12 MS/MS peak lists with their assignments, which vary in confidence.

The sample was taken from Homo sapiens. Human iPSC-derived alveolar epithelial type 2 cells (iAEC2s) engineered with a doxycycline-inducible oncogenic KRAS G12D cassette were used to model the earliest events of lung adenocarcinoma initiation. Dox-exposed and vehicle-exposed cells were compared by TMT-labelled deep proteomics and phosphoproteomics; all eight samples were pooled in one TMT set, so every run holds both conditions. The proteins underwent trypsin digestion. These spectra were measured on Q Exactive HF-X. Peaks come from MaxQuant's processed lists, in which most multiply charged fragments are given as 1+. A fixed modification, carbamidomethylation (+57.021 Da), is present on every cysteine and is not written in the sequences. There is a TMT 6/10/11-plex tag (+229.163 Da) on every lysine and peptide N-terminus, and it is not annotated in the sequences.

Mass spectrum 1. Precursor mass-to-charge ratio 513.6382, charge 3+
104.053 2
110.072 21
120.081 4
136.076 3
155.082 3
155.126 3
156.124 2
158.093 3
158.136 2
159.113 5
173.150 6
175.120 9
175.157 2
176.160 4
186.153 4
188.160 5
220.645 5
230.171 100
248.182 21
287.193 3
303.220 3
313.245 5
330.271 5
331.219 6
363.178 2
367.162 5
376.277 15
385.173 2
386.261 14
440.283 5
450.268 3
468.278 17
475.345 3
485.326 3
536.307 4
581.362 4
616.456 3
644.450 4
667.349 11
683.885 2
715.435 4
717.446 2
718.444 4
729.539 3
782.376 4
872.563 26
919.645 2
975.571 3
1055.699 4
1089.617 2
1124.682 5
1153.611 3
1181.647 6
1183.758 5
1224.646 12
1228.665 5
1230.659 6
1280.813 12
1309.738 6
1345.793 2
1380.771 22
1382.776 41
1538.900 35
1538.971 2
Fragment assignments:
imm. M 104.053
tag ion 230.171
b1 287.193
y1 376.277
y2 536.307
a2 616.456
b2 644.450
y3 667.349
a3 729.539
y4 782.376
b4 872.563
prec 1538.900
Match: GKLDMCK - 90%
Modified residues: only the fixed ones
Precursor mass error: -0.1 ppm
Bond coverage: 6 of 6
Organism: Homo sapiens

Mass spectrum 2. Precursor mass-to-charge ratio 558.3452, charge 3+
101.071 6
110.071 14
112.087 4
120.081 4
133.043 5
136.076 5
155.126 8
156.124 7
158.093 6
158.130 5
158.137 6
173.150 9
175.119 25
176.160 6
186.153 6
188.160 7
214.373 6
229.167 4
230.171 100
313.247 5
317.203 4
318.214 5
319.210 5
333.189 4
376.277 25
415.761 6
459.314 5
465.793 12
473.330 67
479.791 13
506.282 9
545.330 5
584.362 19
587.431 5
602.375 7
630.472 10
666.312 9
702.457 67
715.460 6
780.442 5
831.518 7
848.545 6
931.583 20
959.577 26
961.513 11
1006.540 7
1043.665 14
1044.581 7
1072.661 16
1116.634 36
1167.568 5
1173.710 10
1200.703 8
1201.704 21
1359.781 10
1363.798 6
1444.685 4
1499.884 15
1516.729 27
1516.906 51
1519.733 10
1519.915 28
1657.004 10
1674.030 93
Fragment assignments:
imm. Q 101.071
tag ion 230.171
y1 376.277
b3++ 415.761
y2 473.330
b4++ 479.791
y3-H2O 584.362
b1 587.431
y3 602.375
b2 702.457
y4 715.460
b6 1200.703
Match: KDQQLEPK - 99%
Modified residues: only the fixed ones
Precursor mass error: +0.6 ppm
Bond coverage: 7 of 7
Organism: Homo sapiens

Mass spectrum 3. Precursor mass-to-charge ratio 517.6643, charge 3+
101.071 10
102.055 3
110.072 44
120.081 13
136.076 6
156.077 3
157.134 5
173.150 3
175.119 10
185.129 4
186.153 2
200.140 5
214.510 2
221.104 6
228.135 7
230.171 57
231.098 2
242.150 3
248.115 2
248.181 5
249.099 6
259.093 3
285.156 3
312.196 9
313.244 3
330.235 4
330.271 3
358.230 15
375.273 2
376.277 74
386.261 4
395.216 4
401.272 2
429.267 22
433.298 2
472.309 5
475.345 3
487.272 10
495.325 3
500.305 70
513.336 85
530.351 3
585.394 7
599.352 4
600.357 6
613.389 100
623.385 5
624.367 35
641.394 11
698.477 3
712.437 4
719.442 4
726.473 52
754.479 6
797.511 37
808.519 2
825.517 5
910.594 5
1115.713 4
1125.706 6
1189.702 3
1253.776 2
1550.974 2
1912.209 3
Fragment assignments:
imm. Q 101.071
imm. H 110.072
internal AL-CO 157.134
internal AL 185.129
tag ion 230.171
internal LQ 242.150
a1 330.235
b1 358.230
y1 376.277
a2 401.272
b2 429.267
a3 472.309
y2-H2O 495.325
b3 500.305
y2 513.336
a4 585.394
b4 613.389
y3-H2O 623.385
y3-NH3 624.367
y3 641.394
a5 698.477
b5 726.473
y4 754.479
b6 797.511
y5 825.517
b7 910.594
prec 1550.974
Match: QAALLALQHK - 99%
Modified residues: only the fixed ones
Precursor mass error: +0.1 ppm
Bond coverage: 9 of 9
Organism: Homo sapiens

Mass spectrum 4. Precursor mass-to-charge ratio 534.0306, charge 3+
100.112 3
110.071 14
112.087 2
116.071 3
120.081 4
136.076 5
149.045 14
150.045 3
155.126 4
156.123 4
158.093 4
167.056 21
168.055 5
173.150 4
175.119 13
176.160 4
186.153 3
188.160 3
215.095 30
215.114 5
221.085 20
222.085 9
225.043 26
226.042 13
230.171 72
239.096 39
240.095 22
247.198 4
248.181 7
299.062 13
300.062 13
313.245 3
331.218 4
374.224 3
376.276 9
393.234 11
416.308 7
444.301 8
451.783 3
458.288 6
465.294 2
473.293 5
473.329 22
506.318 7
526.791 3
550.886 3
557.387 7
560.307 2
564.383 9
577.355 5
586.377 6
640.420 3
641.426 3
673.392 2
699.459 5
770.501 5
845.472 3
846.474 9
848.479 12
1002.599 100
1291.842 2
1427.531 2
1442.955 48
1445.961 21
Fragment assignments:
tag ion 230.171
b2 374.224
y1 376.276
b3 473.293
y2 473.329
b7++ 564.383
b4 586.377
b5 699.459
b6 770.501
Match: GSVLLAKPK - 90%
Modified residues: only the fixed ones
Precursor mass error: +0.5 ppm
Bond coverage: 7 of 8
Organism: Homo sapiens

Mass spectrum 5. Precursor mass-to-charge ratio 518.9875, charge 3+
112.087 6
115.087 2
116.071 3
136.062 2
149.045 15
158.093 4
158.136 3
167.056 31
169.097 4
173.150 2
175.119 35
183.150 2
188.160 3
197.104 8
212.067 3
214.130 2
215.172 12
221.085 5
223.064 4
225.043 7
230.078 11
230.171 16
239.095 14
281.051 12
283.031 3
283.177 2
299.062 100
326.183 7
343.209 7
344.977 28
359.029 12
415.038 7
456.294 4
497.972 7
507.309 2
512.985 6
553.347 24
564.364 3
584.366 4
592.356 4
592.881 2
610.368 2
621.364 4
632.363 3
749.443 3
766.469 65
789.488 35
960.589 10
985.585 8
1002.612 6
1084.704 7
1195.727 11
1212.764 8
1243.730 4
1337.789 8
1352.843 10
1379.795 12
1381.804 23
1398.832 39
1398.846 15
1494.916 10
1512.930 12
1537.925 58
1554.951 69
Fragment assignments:
imm. R-NH3 112.087
y1-NH3 158.093
y1 175.119
tag ion 230.171
y3-NH3 326.183
y3 343.209
y4 456.294
prec-H2O+++ 512.985
y5 553.347
y7-NH3 749.443
y7 766.469
b3 789.488
b5-NH3 985.585
b5 1002.612
b7-NH3 1195.727
prec 1554.951
Match: SKDGRPLPAR - 98%
Modified residues: only the fixed ones
Precursor mass error: -0.1 ppm
Bond coverage: 5 of 9
Organism: Homo sapiens

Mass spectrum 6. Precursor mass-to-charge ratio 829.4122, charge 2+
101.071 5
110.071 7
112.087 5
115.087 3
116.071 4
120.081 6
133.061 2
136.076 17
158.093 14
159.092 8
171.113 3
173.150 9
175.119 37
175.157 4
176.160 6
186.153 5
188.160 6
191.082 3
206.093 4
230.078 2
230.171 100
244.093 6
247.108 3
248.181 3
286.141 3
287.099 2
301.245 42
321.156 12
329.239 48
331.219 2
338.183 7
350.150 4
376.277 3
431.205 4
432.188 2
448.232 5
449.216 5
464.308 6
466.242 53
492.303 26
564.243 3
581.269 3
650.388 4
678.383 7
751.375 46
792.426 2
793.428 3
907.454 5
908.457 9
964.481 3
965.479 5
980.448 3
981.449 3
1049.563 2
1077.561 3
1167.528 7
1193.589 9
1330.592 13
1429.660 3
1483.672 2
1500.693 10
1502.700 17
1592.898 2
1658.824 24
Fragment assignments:
imm. Q 101.071
imm. R-NH3 112.087
imm. Y 136.076
y1-NH3 158.093
imm. W 159.092
internal GL 171.113
y1 175.119
internal ND 230.078
tag ion 230.171
internal DQ 244.093
internal DGL 286.141
internal NDG 287.099
a1 301.245
y2-NH3 321.156
b1 329.239
y2 338.183
internal YW 350.150
y3-H2O 448.232
y3-NH3 449.216
a2 464.308
y3 466.242
b2 492.303
y4-NH3 564.243
y4 581.269
a3 650.388
b3 678.383
y6 751.375
b4 792.426
b5 907.454
b6 964.481
y8 980.448
y8 M+1 981.449
a7 1049.563
b7 1077.561
Match: VYWNDGLDQYR - 99%
Modified residues: only the fixed ones
Precursor mass error: -0.0 ppm
Bond coverage: 10 of 10
Organism: Homo sapiens

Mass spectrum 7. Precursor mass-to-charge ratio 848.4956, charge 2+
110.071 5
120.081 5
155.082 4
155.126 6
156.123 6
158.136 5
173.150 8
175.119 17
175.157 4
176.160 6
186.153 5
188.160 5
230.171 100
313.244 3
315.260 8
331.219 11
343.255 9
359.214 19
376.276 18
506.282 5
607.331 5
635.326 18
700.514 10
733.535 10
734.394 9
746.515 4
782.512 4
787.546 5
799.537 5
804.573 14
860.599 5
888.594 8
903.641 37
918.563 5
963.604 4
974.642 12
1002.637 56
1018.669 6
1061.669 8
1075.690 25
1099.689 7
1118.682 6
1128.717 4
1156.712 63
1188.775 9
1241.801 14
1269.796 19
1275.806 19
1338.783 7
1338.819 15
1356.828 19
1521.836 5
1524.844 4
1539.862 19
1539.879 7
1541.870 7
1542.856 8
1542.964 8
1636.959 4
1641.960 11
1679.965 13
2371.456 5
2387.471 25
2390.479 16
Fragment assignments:
imm. F 120.081
y1 175.119
tag ion 230.171
a1 331.219
b1 359.214
b2 506.282
a3 607.331
b3 635.326
b4 734.394
y5-NH3 782.512
y5 799.537
y7 1061.669
Match: EFEVYGPIKR - 90%
Modified residues: only the fixed ones
Precursor mass error: +0.3 ppm
Bond coverage: 6 of 9
Organism: Homo sapiens

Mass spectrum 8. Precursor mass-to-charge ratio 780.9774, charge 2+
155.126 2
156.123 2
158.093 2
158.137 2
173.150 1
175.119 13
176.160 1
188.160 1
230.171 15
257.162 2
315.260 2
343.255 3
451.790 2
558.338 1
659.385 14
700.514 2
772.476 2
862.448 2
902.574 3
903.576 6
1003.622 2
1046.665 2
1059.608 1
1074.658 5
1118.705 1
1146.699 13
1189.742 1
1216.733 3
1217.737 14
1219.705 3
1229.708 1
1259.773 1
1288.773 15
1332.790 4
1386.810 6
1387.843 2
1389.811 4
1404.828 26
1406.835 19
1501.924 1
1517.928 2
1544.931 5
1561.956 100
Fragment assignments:
y1-NH3 158.093
y1 175.119
tag ion 230.171
y2-NH3 257.162
a1 315.260
b1 343.255
y6 558.338
y7 659.385
b2 700.514
b4 902.574
b5 1003.622
a6 1046.665
b6 1074.658
b8 1216.733
Match: LKSDTAAAAVR - 99%
Modified residues: only the fixed ones
Precursor mass error: +0.1 ppm
Bond coverage: 7 of 10
Organism: Homo sapiens

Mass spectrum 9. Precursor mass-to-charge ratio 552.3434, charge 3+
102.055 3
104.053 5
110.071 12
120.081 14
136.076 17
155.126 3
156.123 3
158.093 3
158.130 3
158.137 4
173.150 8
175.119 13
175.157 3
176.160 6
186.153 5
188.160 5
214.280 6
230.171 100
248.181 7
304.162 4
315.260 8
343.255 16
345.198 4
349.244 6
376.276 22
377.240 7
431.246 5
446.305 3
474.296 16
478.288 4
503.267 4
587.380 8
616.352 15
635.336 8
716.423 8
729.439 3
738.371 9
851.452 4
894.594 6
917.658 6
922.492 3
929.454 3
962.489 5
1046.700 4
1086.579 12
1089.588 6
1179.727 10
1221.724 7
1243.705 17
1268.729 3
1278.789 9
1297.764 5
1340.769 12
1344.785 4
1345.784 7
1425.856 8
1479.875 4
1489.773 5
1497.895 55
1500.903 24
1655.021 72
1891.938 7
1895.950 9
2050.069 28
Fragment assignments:
imm. E 102.055
imm. M 104.053
imm. F 120.081
tag ion 230.171
a1 349.244
y1 376.276
b1 377.240
b2 478.288
b4 738.371
b5 851.452
y4 917.658
b6 922.492
y5 1046.700
y7 1278.789
prec 1655.021
Match: FTMELAKK - 90%
Modified residues: only the fixed ones
Precursor mass error: -0.8 ppm
Bond coverage: 7 of 7

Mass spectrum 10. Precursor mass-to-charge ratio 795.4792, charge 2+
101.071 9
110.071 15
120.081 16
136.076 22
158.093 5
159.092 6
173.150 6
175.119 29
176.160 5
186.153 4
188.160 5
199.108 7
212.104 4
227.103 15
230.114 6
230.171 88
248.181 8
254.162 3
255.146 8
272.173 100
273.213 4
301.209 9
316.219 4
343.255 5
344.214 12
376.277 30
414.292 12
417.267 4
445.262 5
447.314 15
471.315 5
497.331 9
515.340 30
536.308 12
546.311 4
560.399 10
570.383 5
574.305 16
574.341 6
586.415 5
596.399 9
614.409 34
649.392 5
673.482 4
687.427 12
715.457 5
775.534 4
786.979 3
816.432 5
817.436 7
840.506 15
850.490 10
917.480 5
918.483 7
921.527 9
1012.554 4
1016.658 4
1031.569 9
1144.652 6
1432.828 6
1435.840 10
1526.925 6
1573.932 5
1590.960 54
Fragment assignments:
tag ion 230.171
a1 316.219
b1 344.214
y1 376.277
a2 417.267
b2 445.262
y2 447.314
a3 546.311
y3 560.399
b3 574.305
y4 673.482
b5 816.432
b6 917.480
b7-H2O 1012.554
y7 1016.658
Match: NTELETLLAK - 99%
Modified residues: only the fixed ones
Precursor mass error: -0.2 ppm
Bond coverage: 8 of 9
Organism: Homo sapiens

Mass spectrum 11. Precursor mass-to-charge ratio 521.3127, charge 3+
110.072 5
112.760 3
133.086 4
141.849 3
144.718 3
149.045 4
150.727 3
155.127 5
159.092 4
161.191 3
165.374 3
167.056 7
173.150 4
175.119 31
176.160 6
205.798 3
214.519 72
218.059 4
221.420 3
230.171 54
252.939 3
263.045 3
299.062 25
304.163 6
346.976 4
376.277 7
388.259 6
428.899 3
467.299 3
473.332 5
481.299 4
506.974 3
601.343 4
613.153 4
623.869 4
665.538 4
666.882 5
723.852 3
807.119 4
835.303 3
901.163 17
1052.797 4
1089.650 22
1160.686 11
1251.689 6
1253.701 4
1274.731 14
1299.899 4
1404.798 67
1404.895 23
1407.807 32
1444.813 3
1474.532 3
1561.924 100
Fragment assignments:
imm. W 159.092
y1 175.119
tag ion 230.171
b3++ 388.259
b4++ 481.299
y5 601.343
b5 1089.650
b6 1160.686
b7 1274.731
prec 1561.924
Match: SKTWQANLR - 98%
Modified residues: only the fixed ones
Precursor mass error: +1.3 ppm
Bond coverage: 6 of 8
Organism: Homo sapiens

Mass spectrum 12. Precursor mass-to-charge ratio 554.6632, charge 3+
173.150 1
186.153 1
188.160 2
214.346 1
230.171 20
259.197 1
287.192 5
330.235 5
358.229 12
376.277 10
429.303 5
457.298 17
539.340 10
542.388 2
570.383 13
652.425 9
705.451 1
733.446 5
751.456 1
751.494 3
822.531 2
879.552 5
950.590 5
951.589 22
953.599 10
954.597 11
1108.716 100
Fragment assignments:
tag ion 230.171
a1 259.197
b1 287.192
Match: GDVKVIMATNR - 60%